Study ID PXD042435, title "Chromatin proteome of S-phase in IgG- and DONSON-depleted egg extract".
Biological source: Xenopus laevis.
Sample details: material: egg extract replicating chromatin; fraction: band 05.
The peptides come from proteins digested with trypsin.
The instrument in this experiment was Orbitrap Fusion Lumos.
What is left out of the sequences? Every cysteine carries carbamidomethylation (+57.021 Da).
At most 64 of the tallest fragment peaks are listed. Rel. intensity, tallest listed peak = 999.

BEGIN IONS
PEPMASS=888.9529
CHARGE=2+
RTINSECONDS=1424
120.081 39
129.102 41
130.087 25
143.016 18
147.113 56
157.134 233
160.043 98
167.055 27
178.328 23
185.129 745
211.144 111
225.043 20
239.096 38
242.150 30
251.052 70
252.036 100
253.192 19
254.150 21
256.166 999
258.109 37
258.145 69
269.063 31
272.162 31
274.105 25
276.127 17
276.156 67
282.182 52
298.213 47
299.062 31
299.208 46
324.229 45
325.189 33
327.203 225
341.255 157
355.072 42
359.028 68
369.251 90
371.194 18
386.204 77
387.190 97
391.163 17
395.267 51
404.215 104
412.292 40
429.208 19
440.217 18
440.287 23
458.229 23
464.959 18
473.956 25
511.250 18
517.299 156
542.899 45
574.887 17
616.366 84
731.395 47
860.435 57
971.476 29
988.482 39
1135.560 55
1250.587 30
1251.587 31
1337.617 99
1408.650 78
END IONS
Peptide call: LAALASDFQEDVLQEK, very strong, 99%
Formula: C78H125N19O28 | Theoretical neutral mass: 1775.8941 Da | Error: -1.6 ppm | Share of listed intensity explained: 76% | Protein match: Nuclear pore complex protein Nup133 (XELAEV_18018579mg, A0A974DD84) | Location: 960-975 | Measured neutral mass: 1775.891 Da | Stretches of unproven order: L1-A2, F8-Q9
Annotated peaks: imm(F) (120.081); y1-H2O (129.102); y1-NH3 (130.087); y1 (147.113); a2 (157.134); b2 (185.129); int LQ (242.150); int LAS-H2O (254.150); b3 (256.166); int QE (258.109); y2-H2O (258.145); int LAS (272.162); int ASD (274.105); y2 (276.156); int AALA (327.203); a4 (341.255); b4 (369.251); int LQE (371.194); y3-H2O (386.204); y3-NH3 (387.190); int DFQ (391.163); y3 (404.215); a5 (412.292); b5 (440.287); y4 (517.299); y5 (616.366); y6 (731.395); y7 (860.435); y8-NH3 (971.476); y9 (1135.560); y10 (1250.587); y10 iso1 (1251.587); y11 (1337.617); y12 (1408.650)